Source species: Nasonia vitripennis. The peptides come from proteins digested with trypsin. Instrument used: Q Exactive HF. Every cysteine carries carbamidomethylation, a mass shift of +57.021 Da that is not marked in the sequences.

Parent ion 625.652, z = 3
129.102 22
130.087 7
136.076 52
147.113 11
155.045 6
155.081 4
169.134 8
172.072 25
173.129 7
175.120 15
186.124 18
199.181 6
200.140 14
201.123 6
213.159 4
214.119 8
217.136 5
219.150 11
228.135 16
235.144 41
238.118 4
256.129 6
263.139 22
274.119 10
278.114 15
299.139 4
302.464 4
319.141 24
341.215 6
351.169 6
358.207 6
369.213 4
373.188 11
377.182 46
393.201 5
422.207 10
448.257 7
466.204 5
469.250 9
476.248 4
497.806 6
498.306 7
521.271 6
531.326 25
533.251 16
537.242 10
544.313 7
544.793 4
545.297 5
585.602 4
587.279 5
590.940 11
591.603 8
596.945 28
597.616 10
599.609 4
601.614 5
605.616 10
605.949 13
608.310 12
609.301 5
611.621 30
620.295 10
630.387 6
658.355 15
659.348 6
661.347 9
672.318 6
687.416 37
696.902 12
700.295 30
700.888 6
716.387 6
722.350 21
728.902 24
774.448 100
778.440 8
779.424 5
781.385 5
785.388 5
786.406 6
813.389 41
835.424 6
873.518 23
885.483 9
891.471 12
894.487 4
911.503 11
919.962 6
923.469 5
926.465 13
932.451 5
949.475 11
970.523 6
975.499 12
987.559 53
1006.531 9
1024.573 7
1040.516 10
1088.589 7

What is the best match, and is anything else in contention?
1) AAGHEAYIININSVAGM[Oxidation]K (0.99)

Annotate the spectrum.
129.102	y1-H2O
130.087	y1-NH3
136.076	immonium Y
147.113	y1
228.135	int VAG
341.215	int IIN
351.169	y3
358.207	y4-CH4SO
422.207	y4
466.204	b5
521.271	y5
537.242	b6
608.310	y6
658.355	y7-CH4SO
661.347	y12-NH3++
722.350	y7
785.388	a8
813.389	b8
835.424	y8
885.483	y9-CH4SO
926.465	b9
932.451	y9-NH3
949.475	y9
1040.516	b10
Probable second peptide in the scan: GNFVGPTIITNVKPNM[Oxidation]R/3 at m/z 625.34, with b2 172.072, y1 175.120, b3 319.141, y4 533.251, y8 975.499, y9 1088.589